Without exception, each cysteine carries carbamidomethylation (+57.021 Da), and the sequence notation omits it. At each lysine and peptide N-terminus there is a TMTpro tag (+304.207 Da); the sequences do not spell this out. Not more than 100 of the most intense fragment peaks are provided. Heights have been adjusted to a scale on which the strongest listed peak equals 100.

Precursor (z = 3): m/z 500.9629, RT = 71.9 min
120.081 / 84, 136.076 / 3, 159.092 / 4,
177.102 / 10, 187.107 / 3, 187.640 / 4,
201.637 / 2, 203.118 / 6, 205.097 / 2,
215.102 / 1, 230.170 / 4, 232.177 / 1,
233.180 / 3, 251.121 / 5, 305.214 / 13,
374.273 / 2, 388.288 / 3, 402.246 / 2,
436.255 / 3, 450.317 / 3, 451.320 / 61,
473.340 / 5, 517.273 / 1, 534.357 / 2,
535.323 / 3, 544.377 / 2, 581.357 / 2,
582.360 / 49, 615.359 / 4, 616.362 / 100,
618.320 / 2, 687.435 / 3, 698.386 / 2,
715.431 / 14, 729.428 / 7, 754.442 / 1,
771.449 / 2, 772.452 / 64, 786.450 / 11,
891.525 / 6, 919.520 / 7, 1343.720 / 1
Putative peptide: PVDVGFMK (confidence 99%)
Molecular formula: C57[13C]14H115N11[15N]4O17S; Calculated monoisotopic mass: 1499.8667 Da; Precursor error: +0.1 ppm; Matched intensity: 87%; Bonds covered: 5 of 7; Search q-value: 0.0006; Measured neutral mass: 1499.867 Da; Residues the ladder does not order: P1-D3
Assignments:
- y1, 451.320
- y2, 582.360
- y3, 729.428
- y4, 786.450
- b3, 616.362
- b4, 715.431
- b5, 772.452
- b6, 919.520
- b5-H2O, 754.442
- a1, 374.273
- a2, 473.340
- a4, 687.435
- a6, 891.525
- int GF-CO, 177.102
- int VD-CO, 187.107
- int GF, 205.097
- int VD, 215.102
- immonium F, 120.081
- tag ion, 305.214

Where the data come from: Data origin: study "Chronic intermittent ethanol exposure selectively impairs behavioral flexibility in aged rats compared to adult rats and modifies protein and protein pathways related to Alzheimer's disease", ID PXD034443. Derived from Rattus norvegicus. Recorded for this sample: material: hippocampus; time: aged (70 weeks old at start); tmt mix: ethanol gavage and water gavage rats; fraction: 11. Proteolytic enzyme: trypsin. Run on Q Exactive HF.